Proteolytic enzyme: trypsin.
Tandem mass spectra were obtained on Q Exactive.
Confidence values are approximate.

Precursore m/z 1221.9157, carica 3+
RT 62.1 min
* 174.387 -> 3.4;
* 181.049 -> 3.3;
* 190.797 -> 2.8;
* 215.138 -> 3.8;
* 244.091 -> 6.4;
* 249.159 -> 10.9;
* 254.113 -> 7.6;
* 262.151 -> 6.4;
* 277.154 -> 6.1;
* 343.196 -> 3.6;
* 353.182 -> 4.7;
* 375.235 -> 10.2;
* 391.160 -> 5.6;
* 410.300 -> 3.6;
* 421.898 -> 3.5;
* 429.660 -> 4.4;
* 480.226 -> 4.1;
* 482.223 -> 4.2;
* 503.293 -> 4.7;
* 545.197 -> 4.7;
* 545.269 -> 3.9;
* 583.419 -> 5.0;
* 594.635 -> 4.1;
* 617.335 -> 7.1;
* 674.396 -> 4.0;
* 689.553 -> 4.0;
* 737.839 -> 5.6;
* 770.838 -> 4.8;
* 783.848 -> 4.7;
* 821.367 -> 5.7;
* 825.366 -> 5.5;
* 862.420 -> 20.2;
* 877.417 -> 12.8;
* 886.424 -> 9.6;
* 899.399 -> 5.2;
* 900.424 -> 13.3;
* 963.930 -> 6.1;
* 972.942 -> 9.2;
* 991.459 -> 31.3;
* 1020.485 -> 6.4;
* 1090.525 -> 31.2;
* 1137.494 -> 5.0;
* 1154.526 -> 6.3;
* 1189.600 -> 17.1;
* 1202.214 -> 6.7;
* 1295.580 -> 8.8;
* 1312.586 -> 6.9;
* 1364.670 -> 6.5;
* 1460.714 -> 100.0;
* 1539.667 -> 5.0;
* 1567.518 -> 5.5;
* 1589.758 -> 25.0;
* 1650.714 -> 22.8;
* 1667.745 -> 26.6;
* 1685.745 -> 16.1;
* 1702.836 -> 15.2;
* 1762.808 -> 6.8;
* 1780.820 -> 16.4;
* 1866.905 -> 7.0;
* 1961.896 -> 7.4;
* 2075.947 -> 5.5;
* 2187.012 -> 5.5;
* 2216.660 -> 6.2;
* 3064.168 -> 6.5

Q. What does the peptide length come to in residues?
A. It contains 33 residues.

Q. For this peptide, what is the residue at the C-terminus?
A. R (arginine).

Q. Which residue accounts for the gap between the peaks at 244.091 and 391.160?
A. The residue matching the gap of 147.069 is phenylalanine (F), residue mass 147.068.

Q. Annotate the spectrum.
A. int TL at 215.14, b2 at 244.09, int LY-CO at 249.16, y2 at 262.15, int LY at 277.15, int QTL at 343.20, y3 at 375.24, b3 at 391.16, y4 at 503.29, b5-NH3 at 545.20, y5 at 617.34, b15-H2O^2 at 783.85, y7 at 862.42, b18-NH3^2 at 972.94, y8 at 991.46, y9 at 1090.53, b10-NH3 at 1137.49, b10 at 1154.53, y10 at 1189.60, b12 at 1312.59, y13 at 1460.71, y14 at 1589.76, b16-H2O at 1667.75, b16 at 1685.75, y15 at 1702.84, b17-H2O at 1780.82, b18 at 1961.90, b20-NH3 at 2187.01

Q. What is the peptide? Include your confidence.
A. QDFNGIVHDQSASGQTLYIEPSSVVEMNNQISR
How sure: confident, 99%
Other contenders: -

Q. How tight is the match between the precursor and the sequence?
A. Theory gives m/z 1221.9163; the error is then -0.5 ppm.

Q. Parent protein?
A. Endonuclease MutS2 (mutS2, Q9ZEH5), residues 145 to 177; the same sequence is also encoded elsewhere (other genes: 2).

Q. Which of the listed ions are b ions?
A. b2, b3, b10, b12, b16 and b18.

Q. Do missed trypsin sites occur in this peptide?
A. Missed sites: 0.